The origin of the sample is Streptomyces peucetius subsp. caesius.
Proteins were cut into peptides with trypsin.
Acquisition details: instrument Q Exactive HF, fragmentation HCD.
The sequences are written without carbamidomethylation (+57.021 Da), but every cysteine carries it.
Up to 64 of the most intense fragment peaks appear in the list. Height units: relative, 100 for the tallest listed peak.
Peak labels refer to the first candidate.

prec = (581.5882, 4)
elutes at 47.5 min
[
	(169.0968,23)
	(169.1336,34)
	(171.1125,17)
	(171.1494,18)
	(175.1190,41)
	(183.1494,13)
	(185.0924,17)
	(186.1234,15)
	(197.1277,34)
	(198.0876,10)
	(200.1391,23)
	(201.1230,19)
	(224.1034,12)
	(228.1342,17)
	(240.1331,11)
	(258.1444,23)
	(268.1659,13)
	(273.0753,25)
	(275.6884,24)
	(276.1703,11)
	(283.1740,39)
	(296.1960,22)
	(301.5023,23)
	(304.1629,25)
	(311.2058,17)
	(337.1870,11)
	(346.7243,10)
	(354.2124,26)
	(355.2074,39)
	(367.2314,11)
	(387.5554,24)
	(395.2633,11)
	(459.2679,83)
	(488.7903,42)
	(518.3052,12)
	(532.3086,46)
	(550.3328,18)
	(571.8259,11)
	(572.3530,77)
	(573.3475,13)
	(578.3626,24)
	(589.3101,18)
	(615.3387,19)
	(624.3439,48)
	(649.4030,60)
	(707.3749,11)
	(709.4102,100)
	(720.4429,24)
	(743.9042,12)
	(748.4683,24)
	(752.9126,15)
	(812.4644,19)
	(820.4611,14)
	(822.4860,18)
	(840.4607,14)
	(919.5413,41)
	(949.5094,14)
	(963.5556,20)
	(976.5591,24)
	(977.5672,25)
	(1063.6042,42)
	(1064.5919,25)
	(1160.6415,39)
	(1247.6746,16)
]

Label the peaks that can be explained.
y(1) +R 175.1190
y(4) +GNL 459.2679
y(5) +L 572.3530
y(6) +H 709.4102
y(6)^2 355.2074
y(7) +I 822.4860
y(8) +P 919.5413
y(9) +G 976.5591
y(9)^2 488.7903
y(10) +S 1063.6042
y(10)^2 532.3086
y(11) +P 1160.6415
y(11)^3 387.5554
y(12) +S 1247.6746
y(12)^2 624.3439
y(15)^2 +SGL 752.9126
b(2) +AP 169.0968
b(4) +GK 354.2124
b(6) +PV 550.3328
b(7) +V 649.4030
b(8) +V 748.4683
b(11) +ASG 963.5556
y(11)-H2O^2 571.8259
y(12)-H2O^2 615.3387
y(15)-H2O^2 743.9042
b(4)-NH3 337.1870
b(13)-H2O^2 573.3475
int(PV-CO) 169.1336
int(VA) 171.1125
int(SP) 185.0924
int(GK) 186.1234
int(PV) 197.1277
int(NL-CO) 200.1391
int(LS) 201.1230
int(NL) 228.1342
int(VAS-H2O) 240.1331
int(VAS) 258.1444
int(GPI) 268.1659
int(PGK) 283.1740
int(PVV) 296.1960
int(PVVV) 395.2633
int(PIHLG) 518.3052
int(PGKPVV) 578.3626
int(PSGPIH) 589.3101
y(9) M+1 977.5672

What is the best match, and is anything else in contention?
APGKPVVVASGLSPSGPIHLGNLR 0.99

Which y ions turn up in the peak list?
y1, y4, y5, y6, y7, y8, y9, y10, y11, y12 and y15.

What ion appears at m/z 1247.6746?
The ion observed at m/z 1247.6746 is y(12). It represents the last 12 residues (SPSGPIHLGNLR), charge 1+.

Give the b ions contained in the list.
b2, b4, b6, b7, b8 and b11.

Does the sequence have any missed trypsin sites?
No site was missed.